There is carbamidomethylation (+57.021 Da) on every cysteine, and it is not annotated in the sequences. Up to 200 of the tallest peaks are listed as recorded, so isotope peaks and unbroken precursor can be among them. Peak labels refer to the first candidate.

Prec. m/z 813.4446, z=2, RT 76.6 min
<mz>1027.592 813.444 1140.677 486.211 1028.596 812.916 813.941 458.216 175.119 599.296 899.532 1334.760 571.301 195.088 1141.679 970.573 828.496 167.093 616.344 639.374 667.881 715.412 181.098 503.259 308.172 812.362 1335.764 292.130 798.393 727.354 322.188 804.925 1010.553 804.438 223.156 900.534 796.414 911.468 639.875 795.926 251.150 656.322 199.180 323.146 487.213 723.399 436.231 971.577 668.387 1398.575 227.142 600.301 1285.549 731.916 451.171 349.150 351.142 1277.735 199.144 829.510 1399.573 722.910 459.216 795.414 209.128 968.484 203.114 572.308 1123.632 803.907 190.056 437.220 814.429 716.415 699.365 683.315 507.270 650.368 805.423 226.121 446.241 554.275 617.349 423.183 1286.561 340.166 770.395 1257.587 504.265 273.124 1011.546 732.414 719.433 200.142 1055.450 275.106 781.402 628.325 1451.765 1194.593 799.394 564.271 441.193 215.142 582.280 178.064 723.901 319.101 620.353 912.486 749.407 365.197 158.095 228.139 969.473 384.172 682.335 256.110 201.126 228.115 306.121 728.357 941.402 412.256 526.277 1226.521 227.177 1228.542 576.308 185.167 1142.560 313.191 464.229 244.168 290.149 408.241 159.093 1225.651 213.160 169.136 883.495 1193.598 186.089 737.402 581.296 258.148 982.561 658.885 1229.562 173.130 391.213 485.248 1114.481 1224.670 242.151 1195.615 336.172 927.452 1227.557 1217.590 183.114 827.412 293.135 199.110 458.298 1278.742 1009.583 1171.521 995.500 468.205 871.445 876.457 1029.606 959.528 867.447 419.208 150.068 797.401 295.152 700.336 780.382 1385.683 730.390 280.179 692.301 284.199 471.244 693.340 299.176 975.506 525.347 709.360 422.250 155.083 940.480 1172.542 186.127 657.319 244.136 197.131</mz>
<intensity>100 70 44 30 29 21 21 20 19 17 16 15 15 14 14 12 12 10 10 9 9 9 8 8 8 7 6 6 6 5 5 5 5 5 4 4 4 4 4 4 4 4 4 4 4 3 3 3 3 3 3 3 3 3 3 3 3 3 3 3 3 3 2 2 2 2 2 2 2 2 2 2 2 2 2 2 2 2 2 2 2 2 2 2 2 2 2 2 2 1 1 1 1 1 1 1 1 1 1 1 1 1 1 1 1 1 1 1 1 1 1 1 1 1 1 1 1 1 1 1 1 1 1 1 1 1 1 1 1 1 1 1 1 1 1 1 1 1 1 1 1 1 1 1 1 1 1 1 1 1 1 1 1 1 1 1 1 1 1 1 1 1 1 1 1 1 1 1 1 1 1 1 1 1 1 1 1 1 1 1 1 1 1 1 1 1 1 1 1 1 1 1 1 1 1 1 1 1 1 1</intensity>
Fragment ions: y11 = 1027.59, precursor^2+ = 813.44, y12 = 1140.68, b4 = 486.21, y11 iso1 = 1028.60, precursor^2+ iso1 = 813.94, a4 = 458.22, y1 = 175.12, b5 = 599.30, y9 = 899.53, y14 = 1334.76, a5 = 571.30, internal GH = 195.09, y12 iso1 = 1141.68, y10 = 970.57, y8 = 828.50, internal GH-CO = 167.09, y6 = 616.34, y13^2+ = 639.37, y14^2+ = 667.88, y7 = 715.41, y5 = 503.26, internal GHI = 308.17, y14 iso1 = 1335.76, b2 = 292.13, b8 = 798.39, b7 = 727.35, precursor-NH3^2+ = 804.93, b10 = 1010.55, precursor-H2O^2+ = 804.44, internal HI-CO = 223.16, y9 iso1 = 900.53, b9 = 911.47, y13^2+ iso1 = 639.88, internal HI = 251.15, b6 = 656.32, internal QGH = 323.15, b4 iso1 = 487.21, y15-NH3^2+ = 723.40, internal QGHI = 436.23, y10 iso1 = 971.58, y14^2+ iso1 = 668.39, b5 iso1 = 600.30, y15^2+ = 731.92, b3 = 349.15, y13 = 1277.74, y15-H2O^2+ = 722.91, a4 iso1 = 459.22, a5 iso1 = 572.31, b11 = 1123.63, y7 iso1 = 716.42, a7 = 699.37, precursor-NH3^2+ iso1 = 805.42, y4 = 446.24, y6 iso1 = 617.35, a8 = 770.40, y5 iso1 = 504.27, y2-NH3 = 273.12, y15^2+ iso1 = 732.41, b2-NH3 = 275.11, a6 = 628.33, b15 = 1451.77, b8 iso1 = 799.39, y15-NH3^2+ iso1 = 723.90, internal GHIG = 365.20, y1-NH3 = 158.10, b7 iso1 = 728.36, internal LV-CO = 185.17, internal IGAA = 313.19, y2 = 290.15, internal LV = 213.16, internal QG = 186.09, y14-H2O^2+ = 658.89, y5-H2O = 485.25, internal IGA = 242.15, b2 iso1 = 293.14, y13 iso1 = 1278.74, y11-H2O = 1009.58, b4-H2O = 468.21, y11 iso2 = 1029.61, b8-H2O = 780.38, internal ALV = 284.20
Possible peptides:
  YQGHIGAALVLGGVDR | 0.99
Mods: none
Calculated monoisotopic mass: 1624.8685 Da
Error: +3.8 ppm
Matched intensity: 77%
Bonds covered: 14 of 15
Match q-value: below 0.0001
Source protein: Proteasome subunit beta (733124, Q1HPQ9)
Location: 129-144
Species: Bombyx mori
Order taken from the database: G13-V14

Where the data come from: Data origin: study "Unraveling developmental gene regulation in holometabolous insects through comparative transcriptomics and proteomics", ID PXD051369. The sample was sourced from Bombyx mori. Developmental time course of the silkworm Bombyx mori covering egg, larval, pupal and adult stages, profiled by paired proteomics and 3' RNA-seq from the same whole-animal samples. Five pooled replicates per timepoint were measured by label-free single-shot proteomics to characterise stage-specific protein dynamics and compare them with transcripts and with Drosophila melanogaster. Recorded for this sample: material: whole animal; time: pupa, day 3 post-pupation; stage: pupa. Protease: trypsin. The measurements used Orbitrap Exploris 480 as the mass spectrometer and HCD for fragmentation.